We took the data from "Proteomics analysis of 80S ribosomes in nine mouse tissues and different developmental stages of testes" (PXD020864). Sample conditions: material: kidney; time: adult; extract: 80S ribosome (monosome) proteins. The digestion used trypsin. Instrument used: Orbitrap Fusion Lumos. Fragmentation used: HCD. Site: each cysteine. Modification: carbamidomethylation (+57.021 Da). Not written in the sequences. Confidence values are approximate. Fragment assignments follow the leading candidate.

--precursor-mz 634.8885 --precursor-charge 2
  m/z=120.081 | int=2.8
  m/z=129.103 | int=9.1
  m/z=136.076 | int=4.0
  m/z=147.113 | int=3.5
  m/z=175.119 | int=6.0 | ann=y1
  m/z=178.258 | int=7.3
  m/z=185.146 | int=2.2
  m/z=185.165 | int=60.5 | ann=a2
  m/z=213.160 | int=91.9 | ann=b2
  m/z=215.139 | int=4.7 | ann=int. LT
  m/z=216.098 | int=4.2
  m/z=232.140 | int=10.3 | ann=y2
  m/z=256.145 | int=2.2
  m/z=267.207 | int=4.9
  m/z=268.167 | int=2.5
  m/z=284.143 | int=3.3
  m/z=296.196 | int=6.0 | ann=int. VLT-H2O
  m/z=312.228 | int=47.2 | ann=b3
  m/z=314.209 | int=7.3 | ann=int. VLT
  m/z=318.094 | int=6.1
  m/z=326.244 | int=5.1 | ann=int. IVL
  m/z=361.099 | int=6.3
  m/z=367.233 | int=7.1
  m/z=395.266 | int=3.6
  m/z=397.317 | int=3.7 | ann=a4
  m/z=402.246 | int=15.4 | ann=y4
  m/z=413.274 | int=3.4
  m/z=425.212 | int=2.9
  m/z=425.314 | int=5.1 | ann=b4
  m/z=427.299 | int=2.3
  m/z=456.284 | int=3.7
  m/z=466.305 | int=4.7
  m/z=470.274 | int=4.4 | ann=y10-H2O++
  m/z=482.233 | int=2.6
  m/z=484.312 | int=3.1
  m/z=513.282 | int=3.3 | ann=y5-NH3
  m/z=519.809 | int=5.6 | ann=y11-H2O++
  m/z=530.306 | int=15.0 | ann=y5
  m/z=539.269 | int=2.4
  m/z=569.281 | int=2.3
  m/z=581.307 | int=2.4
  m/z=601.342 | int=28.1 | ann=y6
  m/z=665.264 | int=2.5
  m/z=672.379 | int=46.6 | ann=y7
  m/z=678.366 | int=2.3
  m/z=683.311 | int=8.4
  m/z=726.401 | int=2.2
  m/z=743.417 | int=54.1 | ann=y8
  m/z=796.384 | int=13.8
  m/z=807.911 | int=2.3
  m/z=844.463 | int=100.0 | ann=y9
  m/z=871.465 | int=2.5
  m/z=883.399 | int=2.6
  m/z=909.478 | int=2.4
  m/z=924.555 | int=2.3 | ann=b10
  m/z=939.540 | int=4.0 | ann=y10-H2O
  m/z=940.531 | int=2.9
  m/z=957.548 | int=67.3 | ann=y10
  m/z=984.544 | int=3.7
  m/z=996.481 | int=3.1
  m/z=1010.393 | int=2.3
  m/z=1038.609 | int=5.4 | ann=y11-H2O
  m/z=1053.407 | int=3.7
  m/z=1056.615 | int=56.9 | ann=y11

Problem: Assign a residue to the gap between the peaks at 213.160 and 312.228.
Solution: Peak-to-peak difference 99.068; matches valine (V), residue mass 99.068.

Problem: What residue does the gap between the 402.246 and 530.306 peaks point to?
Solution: With a residue mass of 128.059, glutamine (Q) matches the gap of 128.060.

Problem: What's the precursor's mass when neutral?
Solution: 1267.762 Da [(m/z − 1.00728) × 2].

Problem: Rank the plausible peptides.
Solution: VIVLTAAAQGIGR
Probability: 0.99
Not ruled out: n/a

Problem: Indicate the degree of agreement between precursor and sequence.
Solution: The deviation from the calculated m/z of 634.8879 is +1.0 ppm.

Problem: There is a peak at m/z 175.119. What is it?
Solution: What appears at m/z 175.119 is y1, namely the last residue (R), charge 1+.

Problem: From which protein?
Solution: Dehydrogenase/reductase SDR family member 6 (Bdh2, Q8JZV9), residues 8 to 20.

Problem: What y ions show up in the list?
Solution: y1, y2, y4, y5, y6, y7, y8, y9, y10 and y11.